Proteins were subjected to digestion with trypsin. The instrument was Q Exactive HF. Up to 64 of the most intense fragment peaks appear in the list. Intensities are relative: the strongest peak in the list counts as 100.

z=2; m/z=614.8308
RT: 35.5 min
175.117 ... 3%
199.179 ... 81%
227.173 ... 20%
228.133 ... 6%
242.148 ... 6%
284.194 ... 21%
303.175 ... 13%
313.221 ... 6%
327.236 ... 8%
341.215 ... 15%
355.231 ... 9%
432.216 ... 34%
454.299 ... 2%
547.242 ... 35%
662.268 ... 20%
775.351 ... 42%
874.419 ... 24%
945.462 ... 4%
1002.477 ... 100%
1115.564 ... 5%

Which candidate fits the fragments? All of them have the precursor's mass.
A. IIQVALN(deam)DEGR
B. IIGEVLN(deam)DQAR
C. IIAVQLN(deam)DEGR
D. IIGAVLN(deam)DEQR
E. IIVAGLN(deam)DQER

Best fit: D

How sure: 0.99
Annotation:
ion	m/z
y1	175.117
a2	199.179
b2	227.173
internal GAV	228.133
internal IGA	242.148
b3	284.194
y2	303.175
a4	327.236
internal IGAV	341.215
b4	355.231
y3	432.216
b5	454.299
y4	547.242
y5	662.268
y6	775.351
y7	874.419
y8	945.462
y9	1002.477
y10	1115.564